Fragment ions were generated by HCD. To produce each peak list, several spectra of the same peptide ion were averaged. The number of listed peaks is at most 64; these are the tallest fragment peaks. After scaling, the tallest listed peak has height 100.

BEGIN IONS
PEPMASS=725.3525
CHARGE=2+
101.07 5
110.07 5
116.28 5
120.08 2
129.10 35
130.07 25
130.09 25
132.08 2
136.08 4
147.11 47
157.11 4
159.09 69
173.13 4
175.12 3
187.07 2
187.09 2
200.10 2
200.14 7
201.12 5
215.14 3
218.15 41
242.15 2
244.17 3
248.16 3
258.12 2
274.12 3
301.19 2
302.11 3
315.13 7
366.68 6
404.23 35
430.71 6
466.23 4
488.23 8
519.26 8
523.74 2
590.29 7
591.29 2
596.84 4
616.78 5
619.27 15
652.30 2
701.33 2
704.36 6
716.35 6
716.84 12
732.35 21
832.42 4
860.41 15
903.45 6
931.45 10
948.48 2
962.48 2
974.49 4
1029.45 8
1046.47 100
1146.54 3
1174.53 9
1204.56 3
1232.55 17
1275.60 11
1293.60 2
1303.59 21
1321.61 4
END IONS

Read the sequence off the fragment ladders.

For the precursor at m/z 725.3525 in charge state 2+, the neutral mass is 1448.690 Da.

y ladder from the C-terminus, baseline water + proton = 19.018:
y1 147.11: +128.09 = K
y2 218.15: +71.04 = A
y3 404.23: +186.08 = W
y4 519.26: +115.03 = D
y5 590.29: +71.03 = A
y ion 962.48: +372.19 = a gap (residues unknown)
y ion 1293.60: +331.12 = a gap (residues unknown)
Spacing between the final y ion and MH+: 156.10 = R

b ladder from the N-terminus, baseline proton = 1.007:
b ion 488.23: +487.22 = a gap (residues unknown)
b ion 619.27: +131.04 = M
b ion 732.35: +113.08 = L/I
b ion 860.41: +128.06 = Q
b ion 931.45: +71.04 = A
b ion 1046.47: +115.02 = D
b ion 1232.55: +186.08 = W
b ion 1303.59: +71.04 = A
From: last b ion; to: whole peptide (MH+ - H2O); difference: 128.10 = K

Putting the steps together: R<331.12>MLQADWAK. This is not a full sequence. I and L are not distinguished.

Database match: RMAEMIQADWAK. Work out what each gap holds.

331.12 = MAE (calculated 331.120)
Peptide mass: 1448.690 Da (calculated).

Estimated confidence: 99%
Assignments: y1 (147.11), y2 (218.15), y3 (404.23), y4 (519.26), y5 (590.29), y8 (962.48), y11 (1293.60), b4 (488.23), b5 (619.27), b6 (732.35), b6^2 (366.68), b7 (860.41), b7^2 (430.71), b8 (931.45), b8^2 (466.23), b9 (1046.47), b9^2 (523.74), b10 (1232.55), b10^2 (616.78), b11 (1303.59), b11^2 (652.30), y1-18 (129.10), y1-17 (130.09), y2-18 (200.14), y2-17 (201.12), y6-17 (701.33), b9-17 (1029.45), a6 (704.36), a7 (832.42), a8 (903.45), a10 (1204.56), a11 (1275.60), prec-18^2 (716.35), prec-17^2 (716.84), AD internal (187.07), QA internal (200.10), IQ internal (242.15), WA internal (258.12), DW-28 internal (274.12), DW internal (302.11), QAD internal (315.13), immonium Q (101.07), immonium W (159.09), y5 isotope (591.29)